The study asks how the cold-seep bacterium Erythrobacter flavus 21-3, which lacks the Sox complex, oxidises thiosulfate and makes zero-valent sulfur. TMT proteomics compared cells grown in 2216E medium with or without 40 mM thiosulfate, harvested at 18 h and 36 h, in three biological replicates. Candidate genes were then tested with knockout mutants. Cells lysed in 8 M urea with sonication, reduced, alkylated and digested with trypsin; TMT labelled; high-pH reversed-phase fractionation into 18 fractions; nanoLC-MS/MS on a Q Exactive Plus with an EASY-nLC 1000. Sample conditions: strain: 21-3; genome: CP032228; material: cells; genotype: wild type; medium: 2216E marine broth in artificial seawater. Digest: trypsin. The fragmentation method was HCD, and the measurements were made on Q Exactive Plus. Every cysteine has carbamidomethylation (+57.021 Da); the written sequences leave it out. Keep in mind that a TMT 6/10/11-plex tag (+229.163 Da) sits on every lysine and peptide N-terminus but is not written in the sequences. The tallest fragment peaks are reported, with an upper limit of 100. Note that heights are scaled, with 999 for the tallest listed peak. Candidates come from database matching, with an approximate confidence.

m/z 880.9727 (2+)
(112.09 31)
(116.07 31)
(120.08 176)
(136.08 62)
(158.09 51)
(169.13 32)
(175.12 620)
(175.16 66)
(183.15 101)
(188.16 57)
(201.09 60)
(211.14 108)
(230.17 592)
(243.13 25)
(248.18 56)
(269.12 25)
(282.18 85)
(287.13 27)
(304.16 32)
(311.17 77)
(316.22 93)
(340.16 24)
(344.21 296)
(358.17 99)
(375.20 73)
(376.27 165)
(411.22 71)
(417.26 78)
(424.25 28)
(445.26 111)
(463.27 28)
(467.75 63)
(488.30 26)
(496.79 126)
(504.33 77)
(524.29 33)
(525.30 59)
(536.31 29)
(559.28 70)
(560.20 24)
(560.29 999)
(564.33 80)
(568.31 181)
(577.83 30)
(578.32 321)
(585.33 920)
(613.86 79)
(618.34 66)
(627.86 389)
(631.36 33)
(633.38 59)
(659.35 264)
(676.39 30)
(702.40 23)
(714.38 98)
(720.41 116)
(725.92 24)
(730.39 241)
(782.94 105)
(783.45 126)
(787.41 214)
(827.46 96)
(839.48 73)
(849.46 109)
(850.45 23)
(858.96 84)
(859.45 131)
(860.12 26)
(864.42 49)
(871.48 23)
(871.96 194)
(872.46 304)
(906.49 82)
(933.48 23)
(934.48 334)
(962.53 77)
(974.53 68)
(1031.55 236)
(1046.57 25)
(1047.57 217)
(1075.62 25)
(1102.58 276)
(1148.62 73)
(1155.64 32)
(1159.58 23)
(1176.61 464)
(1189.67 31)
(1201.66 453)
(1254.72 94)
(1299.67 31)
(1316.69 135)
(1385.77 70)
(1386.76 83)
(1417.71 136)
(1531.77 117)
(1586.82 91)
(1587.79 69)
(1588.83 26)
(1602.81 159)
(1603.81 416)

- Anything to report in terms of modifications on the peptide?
  No, none.

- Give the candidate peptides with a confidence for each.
  NTDVAGFLEPLAER [almost certain]

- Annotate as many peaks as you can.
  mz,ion
112.09,imm R-NH3
120.08,imm F
158.09,y1-NH3
175.12,y1
183.15,int. PL-CO
201.09,int. AE
211.14,int. PL
230.17,intact tag
243.13,int. LE
282.18,int. PLA
287.13,y2-NH3
304.16,y2
316.22,a1
344.21,b1
358.17,y3-NH3
375.20,y3
411.22,int. EPLA
417.26,a2
445.26,b2
560.29,b3
568.31,y5-NH3
585.33,y5
631.36,a4
659.35,b4
714.38,y6
730.39,b5
787.41,b6
827.46,y7
871.96,prec-H2O^2
872.46,prec-NH3^2
906.49,a7
934.48,b7
974.53,y8
1031.55,y9
1047.57,b8
1102.58,y10
1148.62,a9
1159.58,b9-NH3
1176.61,b9
1201.66,y11
1299.67,y12-NH3
1316.69,y12
1386.76,b11
1417.71,y13
1586.82,b13

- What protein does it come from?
  Shikimate dehydrogenase (NADP(+)) (aroE, A0A3T1CF19), residues 102 to 115.